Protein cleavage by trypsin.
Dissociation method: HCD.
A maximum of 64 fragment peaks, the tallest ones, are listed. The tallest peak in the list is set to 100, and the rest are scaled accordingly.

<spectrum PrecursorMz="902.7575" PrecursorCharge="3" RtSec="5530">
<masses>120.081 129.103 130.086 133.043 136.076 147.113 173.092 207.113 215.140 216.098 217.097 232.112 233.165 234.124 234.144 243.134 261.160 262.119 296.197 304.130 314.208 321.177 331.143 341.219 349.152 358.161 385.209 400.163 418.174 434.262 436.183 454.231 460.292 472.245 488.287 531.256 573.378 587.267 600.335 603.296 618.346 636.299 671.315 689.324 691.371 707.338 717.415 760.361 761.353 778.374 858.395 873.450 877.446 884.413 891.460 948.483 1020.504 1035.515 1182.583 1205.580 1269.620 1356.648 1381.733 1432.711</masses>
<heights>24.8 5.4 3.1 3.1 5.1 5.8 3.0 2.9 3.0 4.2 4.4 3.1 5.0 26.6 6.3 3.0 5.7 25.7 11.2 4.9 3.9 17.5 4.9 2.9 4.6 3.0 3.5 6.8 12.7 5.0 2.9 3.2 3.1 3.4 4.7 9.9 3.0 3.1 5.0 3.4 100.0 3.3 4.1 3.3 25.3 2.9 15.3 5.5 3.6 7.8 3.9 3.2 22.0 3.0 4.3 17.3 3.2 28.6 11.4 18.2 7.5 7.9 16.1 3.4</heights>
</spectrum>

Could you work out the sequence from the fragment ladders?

Precursor: m/z 902.7575; charge: 3+; neutral mass: 2705.251 Da.

y ladder as read from the C-terminus, with water plus a proton (19.018) as the base:
y1 147.113: +128.095 = K
y2 234.144: +87.031 = S
y3 321.177: +87.033 = S
y4 434.262: +113.085 = L/I
y6 618.346: +184.084 = maybe P + S; order not shown
y7 717.415: +99.069 = V
y8 877.446: +160.031 = C(+57.02)
y9 948.483: +71.037 = A
y10 1035.515: +87.032 = S
y11 1182.583: +147.068 = F
y12 1269.620: +87.037 = S
y13 1356.648: +87.028 = S
Spacing between the final y ion and MH+: 1349.61 = an unread stretch

b ladder, read from the N-terminal end, beginning with a proton (1.007):
b2 262.119: +261.112 = maybe F + N; order not shown
b3 349.152: +87.033 = S
b4 436.183: +87.031 = S
b6 636.299: +200.116 = maybe L/I + S, or T + V; order not shown
b7 707.338: +71.039 = A
b8 778.374: +71.036 = A
b9 891.460: +113.086 = L/I
b10 1020.504: +129.044 = E

Across the two ladders, b 1020.504 to the complement of y 1356.648: 330.11 = an unread stretch

Result: {261.112}SS{200.116}AALE{330.11}SSFSAC[Carbamidomethyl]V{184.084}LSSK, incomplete where a mass is shown. Any L could be I.

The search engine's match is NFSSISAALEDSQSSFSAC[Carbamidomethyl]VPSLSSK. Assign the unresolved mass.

261.112 Da is NF, whose residues add up to 261.111.
200.116 Da is IS, whose residues add up to 200.116.
330.11 Da is DSQ, whose residues add up to 330.118.
184.084 Da is PS, whose residues add up to 184.085.
The peptide's calculated mass is 2705.249 Da.

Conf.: almost certain
Explained peaks: 120.08 is immonium F | 129.10 is y1-H2O | 130.09 is y1-NH3 | 133.04 is immonium C(cam) | 147.11 is y1 | 215.14 is int. LE-CO | 216.10 is int. SQ | 234.12 is a2 | 234.14 is y2 | 243.13 is int. LE | 262.12 is b2 | 321.18 is y3 | 331.14 is b3-H2O | 349.15 is b3 | 358.16 is int. LED | 385.21 is int. AALE | 418.17 is b4-H2O | 434.26 is y4 | 436.18 is b4 | 531.26 is b5-H2O | 600.34 is y6-H2O | 618.35 is y6 | 636.30 is b6 | 689.32 is b7-H2O | 707.34 is b7 | 717.42 is y7 | 760.36 is b8-H2O | 761.35 is b8-NH3 | 778.37 is b8 | 873.45 is b9-H2O | 877.45 is y8 | 891.46 is b9 | 948.48 is y9 | 1020.50 is b10 | 1035.52 is y10 | 1182.58 is y11 | 1269.62 is y12 | 1356.65 is y13